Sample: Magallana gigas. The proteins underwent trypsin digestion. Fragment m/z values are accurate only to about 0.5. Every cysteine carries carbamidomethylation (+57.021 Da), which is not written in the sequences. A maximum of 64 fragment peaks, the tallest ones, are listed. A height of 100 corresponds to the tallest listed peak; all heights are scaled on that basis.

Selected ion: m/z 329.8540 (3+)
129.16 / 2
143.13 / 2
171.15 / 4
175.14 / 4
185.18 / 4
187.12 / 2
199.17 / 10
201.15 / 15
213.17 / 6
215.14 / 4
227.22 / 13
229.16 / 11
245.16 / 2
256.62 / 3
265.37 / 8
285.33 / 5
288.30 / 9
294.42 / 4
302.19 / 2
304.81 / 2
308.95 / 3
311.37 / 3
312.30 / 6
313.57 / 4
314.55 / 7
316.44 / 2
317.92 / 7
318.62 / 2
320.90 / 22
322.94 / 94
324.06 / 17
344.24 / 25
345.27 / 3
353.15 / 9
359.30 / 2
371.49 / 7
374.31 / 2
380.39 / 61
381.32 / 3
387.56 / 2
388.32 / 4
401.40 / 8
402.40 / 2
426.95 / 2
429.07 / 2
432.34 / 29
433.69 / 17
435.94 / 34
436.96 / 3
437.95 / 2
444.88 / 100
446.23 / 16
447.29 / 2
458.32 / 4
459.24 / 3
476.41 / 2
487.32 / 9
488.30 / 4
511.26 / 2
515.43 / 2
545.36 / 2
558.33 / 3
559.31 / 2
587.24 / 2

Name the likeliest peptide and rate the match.
VEDDKILR
Match probability: 99%
Competing matches: -

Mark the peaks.
175.14: y1
201.15: a2 or y3++
229.16: b2
265.37: y4++
288.30: y2
322.94: y5++
344.24: b3
380.39: y6++
401.40: y3
402.40: y3 iso1
435.94: y7-H2O++
444.88: y7++
587.24: b5

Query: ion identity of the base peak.
The ion observed at m/z 444.88 is y7++. It represents the last 7 residues (EDDKILR), charge 2+.

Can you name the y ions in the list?
y1, y2, y3, y4, y5, y6 and y7.

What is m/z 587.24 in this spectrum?
The ion b5 accounts for m/z 587.24: the first 5 residues (VEDDK), charge 1+.

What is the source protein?
FAS-associated factor 1 (A0A8W8LCC6), residues 174 to 181 (other genes whose proteins hold it: 2).